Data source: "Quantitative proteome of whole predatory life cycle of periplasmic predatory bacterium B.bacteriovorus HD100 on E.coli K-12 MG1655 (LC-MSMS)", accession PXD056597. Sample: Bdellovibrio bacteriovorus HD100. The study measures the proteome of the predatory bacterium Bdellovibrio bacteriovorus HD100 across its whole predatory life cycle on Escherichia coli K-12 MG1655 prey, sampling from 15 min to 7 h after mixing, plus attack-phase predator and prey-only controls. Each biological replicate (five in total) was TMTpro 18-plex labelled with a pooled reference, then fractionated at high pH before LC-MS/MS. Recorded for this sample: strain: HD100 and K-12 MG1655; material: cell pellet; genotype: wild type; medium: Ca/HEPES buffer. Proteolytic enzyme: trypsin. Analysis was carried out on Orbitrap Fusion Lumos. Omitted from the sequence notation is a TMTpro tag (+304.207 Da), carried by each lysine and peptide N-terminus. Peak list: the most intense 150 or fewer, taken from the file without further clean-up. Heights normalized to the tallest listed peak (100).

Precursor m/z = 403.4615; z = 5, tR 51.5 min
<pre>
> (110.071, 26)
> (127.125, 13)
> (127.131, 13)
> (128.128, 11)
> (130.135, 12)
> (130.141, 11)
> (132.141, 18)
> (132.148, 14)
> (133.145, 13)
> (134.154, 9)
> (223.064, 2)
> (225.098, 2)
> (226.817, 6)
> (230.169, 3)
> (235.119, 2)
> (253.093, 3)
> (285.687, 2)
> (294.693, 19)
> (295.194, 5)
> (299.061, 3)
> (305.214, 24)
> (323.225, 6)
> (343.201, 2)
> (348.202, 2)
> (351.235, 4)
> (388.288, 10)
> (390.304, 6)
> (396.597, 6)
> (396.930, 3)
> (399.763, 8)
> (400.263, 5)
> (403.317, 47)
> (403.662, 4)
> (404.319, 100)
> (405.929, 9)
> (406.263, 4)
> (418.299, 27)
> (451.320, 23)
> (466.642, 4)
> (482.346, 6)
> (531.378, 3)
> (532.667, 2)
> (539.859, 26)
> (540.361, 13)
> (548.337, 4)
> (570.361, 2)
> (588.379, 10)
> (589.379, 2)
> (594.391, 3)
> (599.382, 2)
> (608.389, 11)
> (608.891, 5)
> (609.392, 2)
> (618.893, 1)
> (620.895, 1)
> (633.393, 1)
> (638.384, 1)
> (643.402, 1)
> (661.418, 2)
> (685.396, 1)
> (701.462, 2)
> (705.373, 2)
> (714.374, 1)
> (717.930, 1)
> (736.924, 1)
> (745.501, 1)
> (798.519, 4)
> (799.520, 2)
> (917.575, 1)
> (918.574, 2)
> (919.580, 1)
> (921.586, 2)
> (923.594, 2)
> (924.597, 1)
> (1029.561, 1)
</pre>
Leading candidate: LLKDHPLHK, probability 99%
Modifications: only the fixed ones; Formula: C75[13C]21H160N18[15N]6O21; Monoisotopic mass: 2012.2717 Da; Error: -0.3 ppm; Intensity explained: 63%; Bonds covered: 8 of 8; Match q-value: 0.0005; Taxon: Bdellovibrio bacteriovorus; Measured neutral mass: 2012.271 Da
Ion assignments: 110.071 = imm. H; 127.125 = reporter; 127.131 = reporter; 128.128 = reporter; 130.135 = reporter; 130.141 = reporter; 132.141 = reporter; 132.148 = reporter; 133.145 = reporter; 134.154 = reporter; 225.098 = int(DH-CO); 235.119 = int(HP); 253.093 = int(DH); 294.693 = y2 2+; 295.194 = y2 2+ isotope; 305.214 = cleaved tag; 348.202 = int(HPL); 351.235 = y3 2+; 390.304 = a1; 399.763 = y4 2+; 400.263 = y4 2+ isotope; 405.929 = b5 3+; 406.263 = b5 3+ isotope; 418.299 = b1; 451.320 = y1; 482.346 = b3 2+; 531.378 = b2; 532.667 = y8 3+; 539.859 = b4 2+; 540.361 = b4 2+ isotope; 548.337 = int(KD); 588.379 = y2; 589.379 = y2 isotope; 599.382 = b5-H2O 2+; 608.389 = b5 2+; 608.891 = b5 2+ isotope; 609.392 = b5 2+ 2nd isotope; 661.418 = int(LKD); 685.396 = int(KDH); 701.462 = y3; 798.519 = y4; 799.520 = y4 isotope